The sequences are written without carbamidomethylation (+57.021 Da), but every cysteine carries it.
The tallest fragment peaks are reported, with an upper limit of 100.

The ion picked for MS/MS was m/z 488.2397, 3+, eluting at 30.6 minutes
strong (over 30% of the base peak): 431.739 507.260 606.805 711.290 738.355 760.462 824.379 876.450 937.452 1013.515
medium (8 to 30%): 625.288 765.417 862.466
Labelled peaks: 876.450 is y7+; 1013.515 is y8+; 507.260 is y8++; 606.805 is y10++
Interpretation: SYAQHMQDLIKE
Estimated probability: 90%
Other possibilities: none
Chemical formula: C63H99N17O21S
Theoretical neutral mass: 1461.6922 Da
Explained intensity: 35%

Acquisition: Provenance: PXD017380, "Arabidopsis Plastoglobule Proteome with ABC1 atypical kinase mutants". The biological material was derived from Arabidopsis thaliana. The sample: strain: Col-0; time: 2.5 weeks growth; medium: soil, 16 hour photoperiod. Proteins were digested with trypsin. Instrument of acquisition: Q Exactive.